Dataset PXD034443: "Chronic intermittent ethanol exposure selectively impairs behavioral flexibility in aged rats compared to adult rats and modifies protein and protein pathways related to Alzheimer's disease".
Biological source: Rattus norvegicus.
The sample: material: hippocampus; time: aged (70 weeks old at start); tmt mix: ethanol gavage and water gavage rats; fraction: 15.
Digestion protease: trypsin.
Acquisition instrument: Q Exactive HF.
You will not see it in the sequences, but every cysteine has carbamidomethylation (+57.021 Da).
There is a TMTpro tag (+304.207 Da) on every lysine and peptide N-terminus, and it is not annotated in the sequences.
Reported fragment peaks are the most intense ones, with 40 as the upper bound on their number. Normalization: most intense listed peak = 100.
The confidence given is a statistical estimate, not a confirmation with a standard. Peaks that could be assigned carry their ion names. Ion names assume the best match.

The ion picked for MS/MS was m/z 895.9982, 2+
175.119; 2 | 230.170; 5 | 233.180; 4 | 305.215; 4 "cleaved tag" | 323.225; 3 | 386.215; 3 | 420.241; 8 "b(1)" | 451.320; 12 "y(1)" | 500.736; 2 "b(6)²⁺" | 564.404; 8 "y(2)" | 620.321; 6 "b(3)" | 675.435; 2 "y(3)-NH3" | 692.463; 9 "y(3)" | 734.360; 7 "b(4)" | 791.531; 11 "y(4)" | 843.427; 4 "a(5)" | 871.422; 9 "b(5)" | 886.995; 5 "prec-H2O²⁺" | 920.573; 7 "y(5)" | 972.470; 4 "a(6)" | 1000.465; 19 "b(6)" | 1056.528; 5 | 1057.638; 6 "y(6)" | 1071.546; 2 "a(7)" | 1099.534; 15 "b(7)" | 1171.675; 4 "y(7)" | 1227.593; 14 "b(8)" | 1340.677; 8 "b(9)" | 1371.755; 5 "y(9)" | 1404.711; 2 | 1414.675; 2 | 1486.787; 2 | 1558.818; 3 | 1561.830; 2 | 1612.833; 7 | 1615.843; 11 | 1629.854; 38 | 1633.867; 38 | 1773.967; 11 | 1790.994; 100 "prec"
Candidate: DAENHEVQLK [99%]
Elemental formula: C65[13C]14H129N17[15N]4O25
Calculated mass: 1789.9820 Da
Precursor mass error: -0.1 ppm
Matched intensity: 66%
Backbone bonds with an ion: 8 of 9
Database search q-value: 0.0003
Source protein: Nuclear migration protein nudC (Nudc, Q63525)
Species: Rattus norvegicus